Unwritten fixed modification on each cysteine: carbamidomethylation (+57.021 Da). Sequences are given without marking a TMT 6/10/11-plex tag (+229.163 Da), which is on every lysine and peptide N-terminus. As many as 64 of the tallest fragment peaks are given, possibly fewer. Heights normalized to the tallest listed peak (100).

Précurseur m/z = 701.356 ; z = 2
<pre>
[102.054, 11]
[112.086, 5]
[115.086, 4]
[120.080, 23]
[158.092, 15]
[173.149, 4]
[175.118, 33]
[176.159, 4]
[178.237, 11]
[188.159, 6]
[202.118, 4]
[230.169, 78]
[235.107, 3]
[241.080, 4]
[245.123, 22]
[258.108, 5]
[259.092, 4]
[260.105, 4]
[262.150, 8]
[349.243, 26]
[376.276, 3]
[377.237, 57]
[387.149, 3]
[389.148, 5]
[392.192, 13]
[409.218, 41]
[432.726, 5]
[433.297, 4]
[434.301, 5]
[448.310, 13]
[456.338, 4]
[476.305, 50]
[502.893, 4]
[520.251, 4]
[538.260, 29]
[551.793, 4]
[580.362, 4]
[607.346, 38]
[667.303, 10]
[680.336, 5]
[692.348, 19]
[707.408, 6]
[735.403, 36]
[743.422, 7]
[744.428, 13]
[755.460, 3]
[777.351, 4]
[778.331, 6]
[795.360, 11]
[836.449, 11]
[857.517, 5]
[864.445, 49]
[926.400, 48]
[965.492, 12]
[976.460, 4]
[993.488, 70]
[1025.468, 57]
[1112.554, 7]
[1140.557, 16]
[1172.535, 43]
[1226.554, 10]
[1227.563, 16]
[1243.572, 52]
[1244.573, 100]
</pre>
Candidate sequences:
  FVMQEEFSR (0.99)
Chemical formula: C60[13C]4H97N14[15N]O18S
Monoisotopic mass: 1400.6961 Da
Taxon: Felis catus
Precursor neutral mass: 1400.697 Da
Peak identities:
102.054  imm(E)
112.086  imm(R-17)
120.080  imm(F)
158.092  y1-17
175.118  y1
230.169  cleaved tag
235.107  internal-FS
241.080  internal-EE-18
245.123  y2-17
258.108  internal-QE
259.092  internal-EE
260.105  internal-MQ
262.150  y2
349.243  a1
377.237  b1
387.149  internal-QEE
389.148  internal-MQE
392.192  y3-17
409.218  y3
448.310  a2
476.305  b2
520.251  y4-18
538.260  y4
607.346  b3
667.303  y5
692.348  p-18^2
707.408  a4
735.403  b4
777.351  y6-18
778.331  y6-17
795.360  y6
836.449  a5
864.445  b5
926.400  y7
965.492  a6
976.460  b6-17
993.488  b6
1025.468  y8
1112.554  a7
1140.557  b7

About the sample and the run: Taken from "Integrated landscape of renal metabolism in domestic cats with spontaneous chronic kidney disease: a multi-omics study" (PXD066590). Sample species: Felis catus. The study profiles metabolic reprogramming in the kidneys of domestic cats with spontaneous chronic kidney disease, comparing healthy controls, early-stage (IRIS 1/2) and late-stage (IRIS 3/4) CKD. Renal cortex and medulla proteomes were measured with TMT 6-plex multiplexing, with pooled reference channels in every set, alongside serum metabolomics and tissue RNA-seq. The sample: material: kidney cortex. Digestion was done with trypsin. Instrument = Orbitrap Fusion Lumos.